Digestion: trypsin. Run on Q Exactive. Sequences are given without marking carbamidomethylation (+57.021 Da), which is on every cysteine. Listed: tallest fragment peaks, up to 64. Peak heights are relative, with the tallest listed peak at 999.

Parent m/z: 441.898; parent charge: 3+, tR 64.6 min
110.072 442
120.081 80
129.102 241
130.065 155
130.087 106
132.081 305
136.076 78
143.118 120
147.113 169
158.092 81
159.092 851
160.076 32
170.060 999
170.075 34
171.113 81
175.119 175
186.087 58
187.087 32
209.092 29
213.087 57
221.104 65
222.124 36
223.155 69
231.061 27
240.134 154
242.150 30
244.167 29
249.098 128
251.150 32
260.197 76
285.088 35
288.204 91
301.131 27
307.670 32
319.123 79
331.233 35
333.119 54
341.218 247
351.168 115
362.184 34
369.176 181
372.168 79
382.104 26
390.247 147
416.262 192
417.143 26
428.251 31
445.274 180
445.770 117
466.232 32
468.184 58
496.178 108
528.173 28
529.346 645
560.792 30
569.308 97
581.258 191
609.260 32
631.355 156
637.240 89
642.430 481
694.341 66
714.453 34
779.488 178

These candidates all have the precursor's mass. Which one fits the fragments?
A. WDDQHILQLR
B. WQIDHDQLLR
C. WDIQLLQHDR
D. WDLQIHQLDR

It's A: WDDQHILQLR. Matched b and y ions per candidate: 9 for A, 4 for B, 2 for C and 2 for D.

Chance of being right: 0.99
Assignments: {"110.072": "H immonium", "158.092": "y1-NH3", "159.092": "W immonium", "175.119": "y1", "223.155": "internal HI-CO", "231.061": "internal DD", "242.150": "internal LQ", "251.150": "internal HI", "288.204": "y2", "333.119": "b5-NH3++", "390.247": "y6++", "416.262": "y3", "417.143": "b3", "496.178": "internal DDQH", "528.173": "b4-NH3", "529.346": "y4", "560.792": "y9-NH3++", "569.308": "y9++", "642.430": "y5", "779.488": "y6"}